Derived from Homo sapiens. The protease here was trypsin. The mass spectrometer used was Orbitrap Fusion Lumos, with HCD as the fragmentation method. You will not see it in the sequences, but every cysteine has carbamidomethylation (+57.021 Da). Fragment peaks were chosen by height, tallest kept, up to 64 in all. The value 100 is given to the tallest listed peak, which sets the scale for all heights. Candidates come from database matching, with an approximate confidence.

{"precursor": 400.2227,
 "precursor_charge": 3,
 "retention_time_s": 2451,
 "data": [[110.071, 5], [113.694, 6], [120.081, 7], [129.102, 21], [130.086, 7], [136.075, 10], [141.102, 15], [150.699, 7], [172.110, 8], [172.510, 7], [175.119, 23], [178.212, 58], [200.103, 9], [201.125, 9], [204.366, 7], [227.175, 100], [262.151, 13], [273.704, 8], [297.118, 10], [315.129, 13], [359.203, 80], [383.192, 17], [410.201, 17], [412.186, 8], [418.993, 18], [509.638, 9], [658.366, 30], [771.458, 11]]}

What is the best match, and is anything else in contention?
* QADIIGK[GG]PSR (confidence 0.99)

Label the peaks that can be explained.
175.12 [y1], 262.15 [y2], 359.20 [y3], 658.37 [y5], 200.10 [b2], 315.13 [b3], 297.12 [b3-H2O], 410.20 [b4-H2O], 172.11 [a2]